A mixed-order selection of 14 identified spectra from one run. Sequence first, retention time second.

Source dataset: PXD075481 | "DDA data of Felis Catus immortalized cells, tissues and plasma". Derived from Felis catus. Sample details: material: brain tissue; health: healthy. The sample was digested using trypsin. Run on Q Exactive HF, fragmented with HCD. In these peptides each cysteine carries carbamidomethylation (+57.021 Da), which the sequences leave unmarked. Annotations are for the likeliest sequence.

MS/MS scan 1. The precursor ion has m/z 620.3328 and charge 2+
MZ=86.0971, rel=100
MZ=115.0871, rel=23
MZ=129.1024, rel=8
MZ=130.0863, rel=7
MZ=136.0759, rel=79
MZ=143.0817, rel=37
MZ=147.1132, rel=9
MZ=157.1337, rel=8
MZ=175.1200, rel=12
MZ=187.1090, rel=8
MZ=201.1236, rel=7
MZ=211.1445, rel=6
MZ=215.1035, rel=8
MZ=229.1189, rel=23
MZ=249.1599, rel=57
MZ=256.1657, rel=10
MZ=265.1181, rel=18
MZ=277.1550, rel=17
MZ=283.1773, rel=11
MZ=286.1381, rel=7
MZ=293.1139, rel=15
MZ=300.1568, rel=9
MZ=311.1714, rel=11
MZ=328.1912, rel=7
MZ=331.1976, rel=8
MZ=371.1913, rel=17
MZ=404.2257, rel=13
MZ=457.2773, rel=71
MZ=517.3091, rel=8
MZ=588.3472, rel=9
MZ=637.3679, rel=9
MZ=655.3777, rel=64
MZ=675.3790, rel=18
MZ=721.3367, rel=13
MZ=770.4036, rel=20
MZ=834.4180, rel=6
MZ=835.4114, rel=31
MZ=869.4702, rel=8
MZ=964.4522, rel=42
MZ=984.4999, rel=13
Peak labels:
y1: 147.1132
y5: 457.2773
y7: 655.3777
y7 2+: 328.1912
y8: 770.4036
y9: 869.4702
y10: 984.4999
b2: 143.0817
b3: 256.1657
b4: 371.1913
y1-H2O: 129.1024
y1-NH3: 130.0863
y7-H2O: 637.3679
a2: 115.0871
internal DV-CO: 187.1090
internal LD-CO: 201.1236
internal DV: 215.1035
internal LD: 229.1189
internal ALD: 300.1568
internal PGGV: 311.1714
immonium L/I: 86.0971
Likeliest peptide: AALDVDPTPGGVK
Confidence: 99%
Likely co-fragmented peptide: YLECSALTQR, 2+, precursor 620.80. Ions: y1 175.1200, b2 277.1550, y3 404.2257, y4 517.3091, y5 588.3472, y6 675.3790, y7 835.4114, y8 964.4522
Recorded at 36.3 min

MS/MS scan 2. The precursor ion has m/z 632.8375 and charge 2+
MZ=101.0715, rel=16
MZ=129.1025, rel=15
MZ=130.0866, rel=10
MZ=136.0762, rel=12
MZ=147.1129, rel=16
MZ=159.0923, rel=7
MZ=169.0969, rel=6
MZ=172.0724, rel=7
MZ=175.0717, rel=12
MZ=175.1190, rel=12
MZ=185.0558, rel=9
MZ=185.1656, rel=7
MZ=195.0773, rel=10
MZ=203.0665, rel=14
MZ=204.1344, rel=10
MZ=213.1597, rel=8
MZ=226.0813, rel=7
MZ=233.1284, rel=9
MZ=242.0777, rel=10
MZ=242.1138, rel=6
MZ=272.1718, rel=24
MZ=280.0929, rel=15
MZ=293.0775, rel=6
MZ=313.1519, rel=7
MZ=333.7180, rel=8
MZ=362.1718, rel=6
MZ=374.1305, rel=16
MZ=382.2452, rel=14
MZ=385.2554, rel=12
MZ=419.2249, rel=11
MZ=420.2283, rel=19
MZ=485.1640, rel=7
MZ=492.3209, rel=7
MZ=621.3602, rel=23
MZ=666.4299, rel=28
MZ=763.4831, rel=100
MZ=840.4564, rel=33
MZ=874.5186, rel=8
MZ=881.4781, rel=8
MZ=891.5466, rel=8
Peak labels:
y1: 175.1190
y2: 272.1718
y3: 385.2554
y6: 666.4299
y6 2+: 333.7180
y7: 763.4831
y7 2+: 382.2452
y8: 891.5466
b2: 203.0665
b4: 374.1305
y8-NH3: 874.5186
b2-H2O: 185.0558
b3-H2O: 242.0777
b5-NH3: 485.1640
a2: 175.0717
internal PA: 169.0969
internal GN: 172.0724
internal PPALL: 492.3209
immonium Q: 101.0715
Likeliest peptide: DSGNQPPALLPR
Confidence: 99%
Recorded at 44.9 min

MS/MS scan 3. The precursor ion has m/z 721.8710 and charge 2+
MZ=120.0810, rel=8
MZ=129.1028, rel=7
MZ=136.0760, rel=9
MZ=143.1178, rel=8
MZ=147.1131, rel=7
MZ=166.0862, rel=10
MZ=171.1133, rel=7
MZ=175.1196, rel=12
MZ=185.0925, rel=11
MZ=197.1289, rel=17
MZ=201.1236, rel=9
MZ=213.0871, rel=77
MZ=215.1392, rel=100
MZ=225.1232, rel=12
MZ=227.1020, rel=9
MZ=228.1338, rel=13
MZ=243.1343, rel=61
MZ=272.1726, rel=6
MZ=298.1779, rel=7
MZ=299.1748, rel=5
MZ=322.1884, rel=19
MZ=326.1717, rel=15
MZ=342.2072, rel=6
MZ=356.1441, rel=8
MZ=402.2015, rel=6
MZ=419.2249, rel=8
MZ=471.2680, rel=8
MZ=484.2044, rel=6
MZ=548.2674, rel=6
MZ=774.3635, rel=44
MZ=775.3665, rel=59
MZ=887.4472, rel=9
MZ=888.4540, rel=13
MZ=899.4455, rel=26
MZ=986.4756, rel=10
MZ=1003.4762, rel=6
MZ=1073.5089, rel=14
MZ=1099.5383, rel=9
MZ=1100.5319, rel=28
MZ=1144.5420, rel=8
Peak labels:
y1: 175.1196
y2: 272.1726
y5: 471.2680
y9: 899.4455
y10: 986.4756
y11: 1073.5089
y12: 1144.5420
b2: 171.1133
b3: 228.1338
b4: 299.1748
a2: 143.1178
Likeliest peptide: GLGAASSPMAEAGAPR
Confidence: 90%
Likely co-fragmented peptide: EIVPDIPEEQGSK, 2+, precursor 720.87. Ions: y1 147.1131, b2 243.1343, y4 419.2249, y5 548.2674, y7 774.3635, y8 887.4472
Recorded at 144.6 min

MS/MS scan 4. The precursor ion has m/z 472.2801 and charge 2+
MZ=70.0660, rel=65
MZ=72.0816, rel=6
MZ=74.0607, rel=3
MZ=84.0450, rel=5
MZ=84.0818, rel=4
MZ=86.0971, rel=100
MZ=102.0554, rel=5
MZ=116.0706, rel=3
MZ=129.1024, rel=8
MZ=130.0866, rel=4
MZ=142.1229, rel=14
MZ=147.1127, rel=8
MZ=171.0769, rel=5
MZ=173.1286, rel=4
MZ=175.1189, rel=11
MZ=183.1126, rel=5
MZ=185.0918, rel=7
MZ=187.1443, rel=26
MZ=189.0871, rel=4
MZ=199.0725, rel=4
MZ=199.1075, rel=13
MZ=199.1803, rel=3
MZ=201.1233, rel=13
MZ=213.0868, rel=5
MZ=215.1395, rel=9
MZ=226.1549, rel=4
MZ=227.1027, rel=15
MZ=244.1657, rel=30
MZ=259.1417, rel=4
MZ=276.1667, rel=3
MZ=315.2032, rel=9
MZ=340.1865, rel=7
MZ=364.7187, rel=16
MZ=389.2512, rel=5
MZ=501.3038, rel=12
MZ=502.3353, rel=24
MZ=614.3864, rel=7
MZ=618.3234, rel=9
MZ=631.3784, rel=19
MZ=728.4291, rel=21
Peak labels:
y1: 147.1127
y2: 244.1657
y3: 315.2032
y5: 501.3038
y6: 614.3864
y1-H2O: 129.1024
y1-NH3: 130.0866
y2-H2O: 226.1549
b2-H2O: 199.0725
a1: 102.0554
a2: 189.0871
internal SL-CO: 173.1286
internal SL-H2O: 183.1126
internal SL: 201.1233
immonium P: 70.0660
immonium V: 72.0816
immonium E-H2O: 84.0450
immonium K-NH3: 84.0818
immonium L/I: 86.0971
Likeliest peptide: ESLLSVAPK
Confidence: 99%
Likely co-fragmented peptide: ITPELLTR, 2+, precursor 471.79. Ions: y1 175.1189, b2 215.1395, y2 276.1667, y3 389.2512, y4 502.3353, y5 631.3784, y6 728.4291
Recorded at 44.2 min

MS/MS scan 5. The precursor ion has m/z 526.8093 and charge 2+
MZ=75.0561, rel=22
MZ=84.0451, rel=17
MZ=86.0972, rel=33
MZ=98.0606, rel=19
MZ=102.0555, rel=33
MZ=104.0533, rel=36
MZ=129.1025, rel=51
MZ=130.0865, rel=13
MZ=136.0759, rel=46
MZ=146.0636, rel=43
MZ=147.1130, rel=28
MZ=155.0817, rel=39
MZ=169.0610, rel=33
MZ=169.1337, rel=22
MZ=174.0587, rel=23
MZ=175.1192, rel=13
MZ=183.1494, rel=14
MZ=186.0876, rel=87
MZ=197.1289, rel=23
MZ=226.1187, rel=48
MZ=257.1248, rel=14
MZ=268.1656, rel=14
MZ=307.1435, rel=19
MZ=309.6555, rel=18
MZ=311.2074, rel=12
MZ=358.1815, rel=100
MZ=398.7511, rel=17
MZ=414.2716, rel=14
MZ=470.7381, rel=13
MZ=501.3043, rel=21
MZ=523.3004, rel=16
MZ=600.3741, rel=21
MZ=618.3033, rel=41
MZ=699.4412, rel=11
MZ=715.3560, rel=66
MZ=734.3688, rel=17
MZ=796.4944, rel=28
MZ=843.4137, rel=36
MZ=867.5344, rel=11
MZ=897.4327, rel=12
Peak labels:
y1: 147.1130
y4: 414.2716
y5: 501.3043
y6: 600.3741
y7: 699.4412
y8: 796.4944
y8 2+: 398.7511
y9: 867.5344
b2: 186.0876
b3: 257.1248
y1-H2O: 129.1025
y1-NH3: 130.0865
b2-NH3: 169.0610
immonium Q-NH3: 84.0451
immonium L/I: 86.0972
Likeliest peptide: GQAPVVSGPLK
Confidence: 99%
Likely co-fragmented peptide: IPGAPPASMGR, 2+, precursor 527.27. Ions: y1 175.1192, b3 268.1656, y6 618.3033, y7 715.3560, y9 843.4137
Recorded at 24.9 min

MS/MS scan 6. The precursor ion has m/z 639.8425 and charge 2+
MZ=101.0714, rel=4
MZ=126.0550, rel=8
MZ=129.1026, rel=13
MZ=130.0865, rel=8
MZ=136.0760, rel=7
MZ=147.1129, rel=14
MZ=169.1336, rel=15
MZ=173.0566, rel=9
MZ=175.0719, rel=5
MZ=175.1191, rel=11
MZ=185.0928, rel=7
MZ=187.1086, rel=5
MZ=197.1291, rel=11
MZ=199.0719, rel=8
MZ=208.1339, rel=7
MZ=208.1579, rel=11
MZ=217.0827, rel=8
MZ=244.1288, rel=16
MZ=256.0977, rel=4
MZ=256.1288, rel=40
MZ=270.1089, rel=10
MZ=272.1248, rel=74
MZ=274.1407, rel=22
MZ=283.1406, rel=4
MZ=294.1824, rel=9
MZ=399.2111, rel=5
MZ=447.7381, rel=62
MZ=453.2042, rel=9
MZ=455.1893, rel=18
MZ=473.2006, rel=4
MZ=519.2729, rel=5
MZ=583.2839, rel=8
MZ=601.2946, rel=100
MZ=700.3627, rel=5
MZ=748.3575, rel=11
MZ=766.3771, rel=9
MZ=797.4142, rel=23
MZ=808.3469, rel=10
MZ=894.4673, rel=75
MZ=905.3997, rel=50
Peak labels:
y1: 147.1129
y6: 601.2946
y7: 700.3627
y8: 797.4142
y8 2+: 399.2111
y9: 894.4673
y9 2+: 447.7381
b2: 173.0566
b3: 272.1248
y1-H2O: 129.1026
y1-NH3: 130.0865
y6-H2O: 583.2839
a3: 244.1288
internal PV-CO: 169.1336
internal PV: 197.1291
internal PGQ: 283.1406
internal PPV: 294.1824
internal PGQGD: 455.1893
immonium Q: 101.0714
Likeliest peptide: GDVLPPVPGQGDK
Confidence: 99%
Recorded at 43.6 min

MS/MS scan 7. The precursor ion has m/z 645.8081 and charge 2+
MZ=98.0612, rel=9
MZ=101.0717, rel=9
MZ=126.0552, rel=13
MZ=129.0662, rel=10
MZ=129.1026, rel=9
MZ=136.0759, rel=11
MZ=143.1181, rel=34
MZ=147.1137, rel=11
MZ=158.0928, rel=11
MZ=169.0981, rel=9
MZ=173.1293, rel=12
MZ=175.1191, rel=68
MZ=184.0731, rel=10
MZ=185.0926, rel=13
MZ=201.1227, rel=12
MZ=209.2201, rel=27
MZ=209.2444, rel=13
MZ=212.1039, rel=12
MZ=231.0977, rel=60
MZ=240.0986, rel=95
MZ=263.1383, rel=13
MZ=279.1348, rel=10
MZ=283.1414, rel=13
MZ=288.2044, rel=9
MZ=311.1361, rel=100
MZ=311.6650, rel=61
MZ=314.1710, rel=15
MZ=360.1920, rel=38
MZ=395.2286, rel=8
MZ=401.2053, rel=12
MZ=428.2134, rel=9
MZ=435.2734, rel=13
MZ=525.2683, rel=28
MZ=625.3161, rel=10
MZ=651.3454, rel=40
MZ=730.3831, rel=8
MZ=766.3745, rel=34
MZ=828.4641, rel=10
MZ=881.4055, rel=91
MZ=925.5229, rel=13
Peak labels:
y1: 175.1191
y2: 288.2044
y3: 435.2734
y5: 651.3454
y6: 766.3745
y7: 881.4055
b2: 240.0986
b3: 311.1361
y1-NH3: 158.0928
a2: 212.1039
a3: 283.1414
immonium Q: 101.0717
Likeliest peptide: (-17.03)-QQAVDDSEFLR
Confidence: 99%
Recorded at 91.3 min

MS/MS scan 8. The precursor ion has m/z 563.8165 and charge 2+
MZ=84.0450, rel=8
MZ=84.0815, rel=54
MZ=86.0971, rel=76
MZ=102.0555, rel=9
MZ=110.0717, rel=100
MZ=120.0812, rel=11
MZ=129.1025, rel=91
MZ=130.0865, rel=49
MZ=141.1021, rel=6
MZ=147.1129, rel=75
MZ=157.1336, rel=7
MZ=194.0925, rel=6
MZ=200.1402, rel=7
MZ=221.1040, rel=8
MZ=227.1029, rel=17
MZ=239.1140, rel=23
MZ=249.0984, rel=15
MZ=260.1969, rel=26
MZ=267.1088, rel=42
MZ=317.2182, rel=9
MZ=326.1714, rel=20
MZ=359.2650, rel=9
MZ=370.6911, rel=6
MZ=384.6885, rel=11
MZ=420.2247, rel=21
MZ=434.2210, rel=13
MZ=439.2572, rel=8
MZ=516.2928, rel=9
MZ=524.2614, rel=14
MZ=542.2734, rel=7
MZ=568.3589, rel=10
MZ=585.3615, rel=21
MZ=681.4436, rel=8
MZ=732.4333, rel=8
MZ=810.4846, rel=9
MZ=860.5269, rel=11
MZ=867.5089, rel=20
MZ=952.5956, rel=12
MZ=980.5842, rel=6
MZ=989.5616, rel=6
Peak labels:
y1: 147.1129
y2: 260.1969
y3: 359.2650
y5: 585.3615
y6: 732.4333
y7: 860.5269
y8: 989.5616
b2: 267.1088
b4: 542.2734
b6 2+: 384.6885
b7 2+: 434.2210
y1-H2O: 129.1025
y1-NH3: 130.0865
b2-H2O: 249.0984
b4-H2O: 524.2614
a2: 239.1140
internal PE: 227.1029
internal PEV: 326.1714
internal PEVL: 439.2572
immonium E-H2O: 84.0450
immonium K-NH3: 84.0815
immonium L/I: 86.0971
immonium E: 102.0555
immonium H: 110.0717
immonium F: 120.0812
Likeliest peptide: HEKFPEVLK
Confidence: 99%
Recorded at 197.6 min

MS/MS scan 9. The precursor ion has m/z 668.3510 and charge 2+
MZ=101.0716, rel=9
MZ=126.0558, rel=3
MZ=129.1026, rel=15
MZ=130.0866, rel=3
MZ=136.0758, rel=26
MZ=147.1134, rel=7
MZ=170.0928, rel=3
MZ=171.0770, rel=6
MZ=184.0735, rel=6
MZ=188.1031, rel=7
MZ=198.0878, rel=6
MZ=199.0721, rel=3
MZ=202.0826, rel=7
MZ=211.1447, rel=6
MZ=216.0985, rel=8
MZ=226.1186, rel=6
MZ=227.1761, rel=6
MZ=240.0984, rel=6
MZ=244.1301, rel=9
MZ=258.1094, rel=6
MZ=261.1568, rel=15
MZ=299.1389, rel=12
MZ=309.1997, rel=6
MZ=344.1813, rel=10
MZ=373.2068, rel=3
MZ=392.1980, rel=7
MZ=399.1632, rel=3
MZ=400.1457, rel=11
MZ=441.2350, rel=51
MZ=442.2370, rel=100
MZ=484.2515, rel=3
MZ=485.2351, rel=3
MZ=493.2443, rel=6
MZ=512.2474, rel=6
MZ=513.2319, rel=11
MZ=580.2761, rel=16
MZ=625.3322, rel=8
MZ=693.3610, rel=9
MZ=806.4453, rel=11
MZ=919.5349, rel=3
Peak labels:
y1: 147.1134
y2: 261.1568
y3: 392.1980
y4: 493.2443
y5: 580.2761
y6: 693.3610
y7: 806.4453
y8: 919.5349
b2: 216.0985
y1-H2O: 129.1026
y1-NH3: 130.0866
y2-NH3: 244.1301
b2-H2O: 198.0878
b2-NH3: 199.0721
b4-H2O: 399.1632
b4-NH3: 400.1457
b5-H2O: 512.2474
b5-NH3: 513.2319
b6-H2O: 625.3322
a1: 101.0716
a2: 188.1031
Likeliest peptide: QSSNILISTMNK
Confidence: 99%
Recorded at 54.8 min

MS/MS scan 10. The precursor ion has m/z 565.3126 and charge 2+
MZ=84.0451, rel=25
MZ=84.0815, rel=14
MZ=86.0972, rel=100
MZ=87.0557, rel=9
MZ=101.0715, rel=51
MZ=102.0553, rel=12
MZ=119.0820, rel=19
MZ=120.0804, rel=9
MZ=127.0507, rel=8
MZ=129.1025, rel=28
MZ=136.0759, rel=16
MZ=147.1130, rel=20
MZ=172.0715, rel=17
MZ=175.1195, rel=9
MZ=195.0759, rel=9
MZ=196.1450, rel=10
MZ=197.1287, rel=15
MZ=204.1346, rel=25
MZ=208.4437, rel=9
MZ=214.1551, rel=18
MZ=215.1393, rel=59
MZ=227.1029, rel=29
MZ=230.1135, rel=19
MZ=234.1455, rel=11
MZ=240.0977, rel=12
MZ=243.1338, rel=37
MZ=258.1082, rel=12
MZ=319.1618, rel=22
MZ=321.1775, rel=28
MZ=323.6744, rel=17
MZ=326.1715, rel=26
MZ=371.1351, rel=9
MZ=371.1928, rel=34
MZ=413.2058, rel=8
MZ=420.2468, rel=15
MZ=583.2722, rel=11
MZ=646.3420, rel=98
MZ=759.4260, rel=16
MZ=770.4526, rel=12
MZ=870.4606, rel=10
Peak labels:
y1: 147.1130
y2: 234.1455
y3: 321.1775
y4: 420.2468
y6: 646.3420
y6 2+: 323.6744
y7: 759.4260
b2: 243.1338
b3: 371.1928
y1-H2O: 129.1025
y8-NH3: 870.4606
a2: 215.1393
internal PE: 227.1029
internal EQ-CO: 230.1135
internal EQ-H2O: 240.0977
internal EQ: 258.1082
internal PEV: 326.1715
internal PEVS: 413.2058
immonium E-H2O: 84.0451
immonium K-NH3: 84.0815
immonium L/I: 86.0972
immonium Q: 101.0715
immonium E: 102.0553
Likeliest peptide: LEQIPEVSSK
Confidence: 99%
Recorded at 32.6 min

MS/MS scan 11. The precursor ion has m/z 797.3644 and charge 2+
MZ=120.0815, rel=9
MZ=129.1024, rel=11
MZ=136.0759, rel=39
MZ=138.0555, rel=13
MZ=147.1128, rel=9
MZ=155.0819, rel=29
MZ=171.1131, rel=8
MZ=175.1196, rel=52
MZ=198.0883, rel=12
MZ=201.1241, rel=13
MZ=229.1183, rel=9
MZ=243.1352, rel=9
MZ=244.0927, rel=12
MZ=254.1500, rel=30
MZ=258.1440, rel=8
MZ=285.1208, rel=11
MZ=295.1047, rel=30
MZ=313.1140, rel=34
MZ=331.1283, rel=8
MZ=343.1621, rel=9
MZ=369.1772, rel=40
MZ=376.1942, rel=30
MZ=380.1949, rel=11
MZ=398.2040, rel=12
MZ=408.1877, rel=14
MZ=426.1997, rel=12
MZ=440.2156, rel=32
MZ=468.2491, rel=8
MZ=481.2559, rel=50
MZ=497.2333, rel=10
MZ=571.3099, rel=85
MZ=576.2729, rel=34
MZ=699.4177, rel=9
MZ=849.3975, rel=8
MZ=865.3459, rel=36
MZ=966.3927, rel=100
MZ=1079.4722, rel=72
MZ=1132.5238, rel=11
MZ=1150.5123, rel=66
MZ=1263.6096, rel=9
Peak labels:
y1: 175.1196
y3: 376.1942
y5: 576.2729
y7: 865.3459
y8: 966.3927
y9: 1079.4722
y10: 1150.5123
y11: 1263.6096
b3: 244.0927
b4: 331.1283
b4-H2O: 313.1140
b5-H2O: 426.1997
b6-H2O: 497.2333
internal SL: 201.1241
internal GSL: 258.1440
Likeliest peptide: EGGSLALTCEAESNR
Confidence: 99%
Recorded at 132.6 min

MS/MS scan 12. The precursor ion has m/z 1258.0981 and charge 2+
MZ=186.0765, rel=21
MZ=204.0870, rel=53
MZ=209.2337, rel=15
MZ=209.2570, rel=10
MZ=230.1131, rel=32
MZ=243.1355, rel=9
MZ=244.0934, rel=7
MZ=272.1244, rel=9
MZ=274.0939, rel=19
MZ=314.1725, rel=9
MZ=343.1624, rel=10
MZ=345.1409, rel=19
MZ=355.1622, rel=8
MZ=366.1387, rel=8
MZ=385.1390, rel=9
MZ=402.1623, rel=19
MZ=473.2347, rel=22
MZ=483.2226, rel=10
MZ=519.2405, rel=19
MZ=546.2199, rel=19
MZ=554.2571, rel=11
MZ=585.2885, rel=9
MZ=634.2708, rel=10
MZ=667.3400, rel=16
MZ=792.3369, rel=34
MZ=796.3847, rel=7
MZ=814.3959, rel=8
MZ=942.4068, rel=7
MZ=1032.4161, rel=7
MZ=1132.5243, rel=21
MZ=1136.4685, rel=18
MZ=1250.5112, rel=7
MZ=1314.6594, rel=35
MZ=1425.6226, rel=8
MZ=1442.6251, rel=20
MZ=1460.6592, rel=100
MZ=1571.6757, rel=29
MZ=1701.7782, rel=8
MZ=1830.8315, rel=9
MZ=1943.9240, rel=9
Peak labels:
y4: 519.2405
y5: 634.2708
y7: 792.3369
y10: 1136.4685
y11: 1250.5112
y13: 1460.6592
y15: 1701.7782
y16: 1830.8315
y17: 1943.9240
b2: 230.1131
b3: 345.1409
b4: 402.1623
b8: 814.3959
y9-NH3: 1032.4161
y13-H2O: 1442.6251
y14-NH3: 1571.6757
b4-NH3: 385.1390
b5-H2O: 483.2226
b6-H2O: 554.2571
b7-H2O: 667.3400
b8-H2O: 796.3847
internal LE: 243.1355
internal QD: 244.0934
internal DGV: 272.1244
internal ALE: 314.1725
internal DGVA: 343.1624
Likeliest peptide: TQDGVALEIQPLNSQEGTDNEEK
Confidence: 99%
Recorded at 153.7 min

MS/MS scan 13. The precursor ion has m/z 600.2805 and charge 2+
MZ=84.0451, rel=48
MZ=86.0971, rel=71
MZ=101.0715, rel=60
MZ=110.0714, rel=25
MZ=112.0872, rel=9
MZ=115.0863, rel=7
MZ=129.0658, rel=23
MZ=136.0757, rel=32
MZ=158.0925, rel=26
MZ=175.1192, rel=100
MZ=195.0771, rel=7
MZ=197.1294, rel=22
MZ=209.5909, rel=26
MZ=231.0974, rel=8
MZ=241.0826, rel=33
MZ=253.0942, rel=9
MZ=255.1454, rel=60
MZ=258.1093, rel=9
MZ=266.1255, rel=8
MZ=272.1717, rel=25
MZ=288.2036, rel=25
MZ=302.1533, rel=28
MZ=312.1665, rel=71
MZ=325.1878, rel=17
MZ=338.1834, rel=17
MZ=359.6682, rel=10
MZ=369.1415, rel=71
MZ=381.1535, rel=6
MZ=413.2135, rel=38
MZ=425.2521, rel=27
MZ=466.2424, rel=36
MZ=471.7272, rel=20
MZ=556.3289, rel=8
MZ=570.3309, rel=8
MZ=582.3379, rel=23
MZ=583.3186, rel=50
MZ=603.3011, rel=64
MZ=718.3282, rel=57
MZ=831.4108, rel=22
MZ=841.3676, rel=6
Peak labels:
y1: 175.1192
y2: 338.1834
y3: 466.2424
y4: 603.3011
y4 2+: 302.1533
y5: 718.3282
y5 2+: 359.6682
y6: 831.4108
b2: 241.0826
b3: 369.1415
y1-NH3: 158.0925
y7-NH3 2+: 471.7272
a1: 84.0451
internal DH: 253.0942
internal EQ: 258.1093
internal HQ: 266.1255
internal DHQ: 381.1535
immonium L/I: 86.0971
immonium Q: 101.0715
immonium H: 110.0714
immonium R-NH3: 112.0872
immonium Y: 136.0757
Likeliest peptide: (-17.03)-QEQIDHQYR
Confidence: 99%
Recorded at 99.9 min

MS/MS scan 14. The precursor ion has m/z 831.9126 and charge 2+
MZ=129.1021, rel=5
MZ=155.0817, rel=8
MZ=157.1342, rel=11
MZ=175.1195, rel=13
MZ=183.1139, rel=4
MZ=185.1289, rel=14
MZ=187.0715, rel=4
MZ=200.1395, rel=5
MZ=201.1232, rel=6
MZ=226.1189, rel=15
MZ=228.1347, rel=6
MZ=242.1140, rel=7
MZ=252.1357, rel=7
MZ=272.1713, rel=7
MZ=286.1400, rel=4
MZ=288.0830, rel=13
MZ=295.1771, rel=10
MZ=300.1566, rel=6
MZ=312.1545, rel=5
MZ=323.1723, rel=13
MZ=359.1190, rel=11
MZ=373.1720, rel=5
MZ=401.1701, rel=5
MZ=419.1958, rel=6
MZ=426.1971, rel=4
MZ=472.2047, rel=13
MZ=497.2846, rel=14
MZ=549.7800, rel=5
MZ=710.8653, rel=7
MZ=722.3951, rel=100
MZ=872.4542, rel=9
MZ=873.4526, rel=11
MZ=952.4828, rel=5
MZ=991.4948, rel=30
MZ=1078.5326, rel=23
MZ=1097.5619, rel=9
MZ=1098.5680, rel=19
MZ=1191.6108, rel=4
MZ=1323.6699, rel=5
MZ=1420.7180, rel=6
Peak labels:
y1: 175.1195
y2: 272.1713
y4: 497.2846
y6: 722.3951
y9: 991.4948
y10: 1078.5326
y11: 1191.6108
b2: 185.1289
b3: 300.1566
b5: 472.2047
a2: 157.1342
internal PG: 155.0817
internal IS-H2O: 183.1139
internal AD: 187.0715
internal IS: 201.1232
internal PQ: 226.1189
internal SPG: 242.1140
internal GDI: 286.1400
internal DGD: 288.0830
internal PQP: 323.1723
internal ADGD: 359.1190
internal GDIS: 373.1720
internal DGDI: 401.1701
Likeliest peptide: LADGDISPGDPQPQPR
Confidence: 99%
Recorded at 30.5 min